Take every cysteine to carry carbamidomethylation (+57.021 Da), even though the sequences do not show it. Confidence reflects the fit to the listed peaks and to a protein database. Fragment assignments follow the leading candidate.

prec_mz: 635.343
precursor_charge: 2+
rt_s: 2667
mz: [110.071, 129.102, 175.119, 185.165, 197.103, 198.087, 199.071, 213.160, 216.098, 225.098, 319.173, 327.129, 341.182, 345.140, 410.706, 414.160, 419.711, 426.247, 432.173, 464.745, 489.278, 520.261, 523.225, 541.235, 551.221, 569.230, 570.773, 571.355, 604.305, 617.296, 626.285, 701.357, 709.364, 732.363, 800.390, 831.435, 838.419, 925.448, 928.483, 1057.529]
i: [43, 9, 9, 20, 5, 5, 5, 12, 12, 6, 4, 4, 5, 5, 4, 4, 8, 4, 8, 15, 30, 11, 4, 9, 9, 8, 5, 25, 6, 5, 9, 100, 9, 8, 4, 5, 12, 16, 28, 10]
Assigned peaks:
ion	m/z
y6+	732.363
y7+	831.435
y8+	928.483
y8++	464.745
y9+	1057.529
b2+	213.160
y1-H2O+	129.102
y9-H2O++	520.261
a2+	185.165
First choice: VIEPVGNREEK (90%)
Modifications: none
Calculated mass: 1268.6725 Da
Bond coverage: 4 of 10
Protein: Phosphatidylinositol 4,5-bisphosphate 3-kinase catalytic subunit alpha isoform (Pik3ca, P42337)
Protein positions: 101-111
Observed mass: 1268.671 Da
Order taken from the database: V1-I2, G6-K11

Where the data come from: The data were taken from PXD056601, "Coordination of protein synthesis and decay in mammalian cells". The sample analysed here came from Mus musculus. Proteolytic enzyme: trypsin. Which instrument and fragmentation? Orbitrap Exploris 480 and HCD.